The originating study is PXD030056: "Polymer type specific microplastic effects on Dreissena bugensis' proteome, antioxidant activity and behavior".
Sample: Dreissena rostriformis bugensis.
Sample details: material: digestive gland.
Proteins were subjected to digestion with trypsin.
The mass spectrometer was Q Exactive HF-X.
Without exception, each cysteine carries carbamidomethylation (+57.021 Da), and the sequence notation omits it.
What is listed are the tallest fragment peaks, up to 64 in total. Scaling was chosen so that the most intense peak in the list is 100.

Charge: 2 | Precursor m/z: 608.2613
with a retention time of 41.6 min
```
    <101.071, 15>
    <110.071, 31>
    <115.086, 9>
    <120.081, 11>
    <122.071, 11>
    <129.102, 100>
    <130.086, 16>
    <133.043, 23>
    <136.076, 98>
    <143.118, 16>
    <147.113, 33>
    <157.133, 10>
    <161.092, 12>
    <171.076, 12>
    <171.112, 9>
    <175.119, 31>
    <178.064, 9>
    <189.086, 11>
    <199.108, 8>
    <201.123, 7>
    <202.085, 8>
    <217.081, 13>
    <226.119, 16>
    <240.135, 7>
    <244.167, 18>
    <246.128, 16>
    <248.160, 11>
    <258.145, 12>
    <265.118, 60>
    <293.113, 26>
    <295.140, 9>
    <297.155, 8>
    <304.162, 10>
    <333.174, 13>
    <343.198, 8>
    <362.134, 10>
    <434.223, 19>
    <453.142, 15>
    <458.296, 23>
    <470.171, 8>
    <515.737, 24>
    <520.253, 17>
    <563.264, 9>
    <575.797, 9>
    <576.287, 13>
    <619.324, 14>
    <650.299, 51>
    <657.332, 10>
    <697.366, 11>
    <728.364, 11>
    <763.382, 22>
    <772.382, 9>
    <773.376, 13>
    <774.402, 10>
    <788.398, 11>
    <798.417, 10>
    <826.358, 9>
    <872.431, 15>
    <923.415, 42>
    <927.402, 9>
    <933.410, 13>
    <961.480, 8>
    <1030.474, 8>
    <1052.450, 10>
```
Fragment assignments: y1-H2O (129.102) | y1-NH3 (130.086) | C(cam) immonium (133.043) | Y immonium (136.076) | y1 (147.113) | y2-H2O (258.145) | a2 (265.118) | b2 (293.113) | y3 (333.174) | y4 (434.223) | b3 (453.142) | y5 (563.264) | y6 (650.299) | y7 (763.382) | y8 (923.415) | y9 (1052.450)
Peptide candidates:
1. YECISETGEK: 99%
Modifications: only the fixed ones
Chemical formula: C50H78N12O21S
Calculated monoisotopic mass: 1214.5125 Da
Mass error: -3.7 ppm
Intensity explained: 48%
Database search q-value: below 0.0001
Source protein: Uncharacterized protein (DPMN_002014, A0A9D4RTF1)
Residues: 311-320
Order not shown by the fragments: G8-E9